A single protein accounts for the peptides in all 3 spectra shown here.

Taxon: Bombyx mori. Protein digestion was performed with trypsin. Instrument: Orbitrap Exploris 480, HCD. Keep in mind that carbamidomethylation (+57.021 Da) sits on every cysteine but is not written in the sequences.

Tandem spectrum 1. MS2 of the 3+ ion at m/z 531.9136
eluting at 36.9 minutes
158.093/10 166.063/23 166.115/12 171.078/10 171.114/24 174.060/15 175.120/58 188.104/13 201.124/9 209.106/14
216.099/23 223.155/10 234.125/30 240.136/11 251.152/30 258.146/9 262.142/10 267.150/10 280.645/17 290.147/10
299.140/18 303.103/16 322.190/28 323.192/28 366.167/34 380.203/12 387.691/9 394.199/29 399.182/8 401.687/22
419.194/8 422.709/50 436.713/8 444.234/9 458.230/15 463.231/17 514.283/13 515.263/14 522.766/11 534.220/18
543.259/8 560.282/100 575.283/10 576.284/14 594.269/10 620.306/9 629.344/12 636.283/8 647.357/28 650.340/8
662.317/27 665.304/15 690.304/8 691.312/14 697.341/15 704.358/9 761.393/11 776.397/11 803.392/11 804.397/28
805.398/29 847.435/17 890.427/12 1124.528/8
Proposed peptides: {"NFHATYYHPSNSR": "99%"}
Fragment matches:
158.093/10 [y1-NH3] 166.063/23 [?] 166.115/12 [?] 171.078/10 [?] 171.114/24 [?] 174.060/15 [?] 175.120/58 [y1] 188.104/13 [?] 201.124/9 [?] 209.106/14 [?]
216.099/23 [?] 223.155/10 [?] 234.125/30 [a2] 240.136/11 [?] 251.152/30 [?] 258.146/9 [?] 262.142/10 [?] 267.150/10 [?] 280.645/17 [y5++] 290.147/10 [?]
299.140/18 [PSN internal] 303.103/16 [?] 322.190/28 [?] 323.192/28 [?] 366.167/34 [?] 380.203/12 [?] 387.691/9 [?] 394.199/29 [?] 399.182/8 [b3] 401.687/22 [?]
419.194/8 [?] 422.709/50 [?] 436.713/8 [?] 444.234/9 [?] 458.230/15 [?] 463.231/17 [y4] 514.283/13 [?] 515.263/14 [?] 522.766/11 [?] 534.220/18 [?]
543.259/8 [y5-NH3] 560.282/100 [y5] 575.283/10 [?] 576.284/14 [?] 594.269/10 [?] 620.306/9 [?] 629.344/12 [?] 636.283/8 [?] 647.357/28 [?] 650.340/8 [?]
662.317/27 [?] 665.304/15 [?] 690.304/8 [?] 691.312/14 [?] 697.341/15 [y6] 704.358/9 [?] 761.393/11 [?] 776.397/11 [?] 803.392/11 [?] 804.397/28 [?]
805.398/29 [?] 847.435/17 [?] 890.427/12 [?] 1124.528/8 [y9]

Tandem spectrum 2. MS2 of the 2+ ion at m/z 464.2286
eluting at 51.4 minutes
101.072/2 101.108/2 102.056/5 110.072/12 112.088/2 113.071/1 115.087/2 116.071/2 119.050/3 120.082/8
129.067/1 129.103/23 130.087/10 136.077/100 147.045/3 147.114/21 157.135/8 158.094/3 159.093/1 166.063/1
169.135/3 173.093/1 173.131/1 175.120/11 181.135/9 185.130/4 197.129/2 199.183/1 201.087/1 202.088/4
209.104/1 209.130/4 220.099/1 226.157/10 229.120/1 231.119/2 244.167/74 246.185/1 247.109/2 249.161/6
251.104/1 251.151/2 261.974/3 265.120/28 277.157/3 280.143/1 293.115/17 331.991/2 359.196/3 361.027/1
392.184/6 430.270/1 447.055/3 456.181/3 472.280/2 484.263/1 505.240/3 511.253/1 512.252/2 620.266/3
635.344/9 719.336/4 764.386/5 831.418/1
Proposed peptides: {"YEYLDPK": "99%"}
Fragment matches:
101.072/2 [?] 101.108/2 [K immonium] 102.056/5 [E immonium] 110.072/12 [?] 112.088/2 [?] 113.071/1 [?] 115.087/2 [?] 116.071/2 [?] 119.050/3 [?] 120.082/8 [?]
129.067/1 [?] 129.103/23 [y1-H2O] 130.087/10 [y1-NH3] 136.077/100 [Y immonium] 147.045/3 [?] 147.114/21 [y1] 157.135/8 [?] 158.094/3 [?] 159.093/1 [?] 166.063/1 [?]
169.135/3 [?] 173.093/1 [?] 173.131/1 [?] 175.120/11 [?] 181.135/9 [?] 185.130/4 [?] 197.129/2 [?] 199.183/1 [?] 201.087/1 [?] 202.088/4 [?]
209.104/1 [?] 209.130/4 [?] 220.099/1 [?] 226.157/10 [y2-H2O] 229.120/1 [LD internal] 231.119/2 [?] 244.167/74 [y2] 246.185/1 [?] 247.109/2 [?] 249.161/6 [YL-CO internal]
251.104/1 [?] 251.151/2 [?] 261.974/3 [?] 265.120/28 [a2] 277.157/3 [YL internal] 280.143/1 [?] 293.115/17 [b2] 331.991/2 [?] 359.196/3 [y3] 361.027/1 [?]
392.184/6 [YLD internal] 430.270/1 [?] 447.055/3 [?] 456.181/3 [b3] 472.280/2 [y4] 484.263/1 [?] 505.240/3 [?] 511.253/1 [?] 512.252/2 [?] 620.266/3 [?]
635.344/9 [y5] 719.336/4 [?] 764.386/5 [y6] 831.418/1 [?]

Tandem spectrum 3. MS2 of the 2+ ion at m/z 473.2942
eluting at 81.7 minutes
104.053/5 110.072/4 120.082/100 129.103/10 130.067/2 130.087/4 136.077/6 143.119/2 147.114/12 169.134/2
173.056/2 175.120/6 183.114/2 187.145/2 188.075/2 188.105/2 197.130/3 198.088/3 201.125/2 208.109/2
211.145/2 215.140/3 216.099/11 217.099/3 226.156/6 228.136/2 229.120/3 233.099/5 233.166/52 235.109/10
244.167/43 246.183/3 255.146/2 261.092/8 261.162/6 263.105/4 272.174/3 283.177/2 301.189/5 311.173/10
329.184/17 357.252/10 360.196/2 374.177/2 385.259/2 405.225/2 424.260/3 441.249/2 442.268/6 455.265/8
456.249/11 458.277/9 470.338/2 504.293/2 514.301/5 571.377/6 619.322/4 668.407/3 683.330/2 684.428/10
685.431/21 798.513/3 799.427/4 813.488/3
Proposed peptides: {"FINTILPK": "99%"}
Fragment matches:
104.053/5 [?] 110.072/4 [?] 120.082/100 [F immonium] 129.103/10 [y1-H2O] 130.067/2 [?] 130.087/4 [y1-NH3] 136.077/6 [?] 143.119/2 [?] 147.114/12 [y1] 169.134/2 [?]
173.056/2 [?] 175.120/6 [?] 183.114/2 [?] 187.145/2 [TI-CO internal] 188.075/2 [?] 188.105/2 [NT-CO internal] 197.130/3 [TI-H2O internal] 198.088/3 [NT-H2O internal] 201.125/2 [?] 208.109/2 [?]
211.145/2 [LP internal] 215.140/3 [TI internal] 216.099/11 [NT internal] 217.099/3 [?] 226.156/6 [y2-H2O] 228.136/2 [IN internal] 229.120/3 [?] 233.099/5 [?] 233.166/52 [a2] 235.109/10 [?]
244.167/43 [y2] 246.183/3 [?] 255.146/2 [?] 261.092/8 [?] 261.162/6 [b2] 263.105/4 [?] 272.174/3 [?] 283.177/2 [?] 301.189/5 [?] 311.173/10 [INT-H2O internal]
329.184/17 [INT internal] 357.252/10 [y3] 360.196/2 [?] 374.177/2 [?] 385.259/2 [?] 405.225/2 [?] 424.260/3 [?] 441.249/2 [?] 442.268/6 [INTI internal] 455.265/8 [?]
456.249/11 [?] 458.277/9 [?] 470.338/2 [y4] 504.293/2 [?] 514.301/5 [?] 571.377/6 [?] 619.322/4 [?] 668.407/3 [y6-NH3] 683.330/2 [?] 684.428/10 [?]
685.431/21 [y6] 798.513/3 [y7] 799.427/4 [?] 813.488/3 [?]

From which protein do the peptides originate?
Presequence protease, mitochondrial (A0A8R2R3P3).

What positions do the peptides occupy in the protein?
FINTILPK (219-226), NFHATYYHPSNSR (250-262), YEYLDPK (286-292).

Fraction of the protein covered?
28 out of 1016 residues (3%).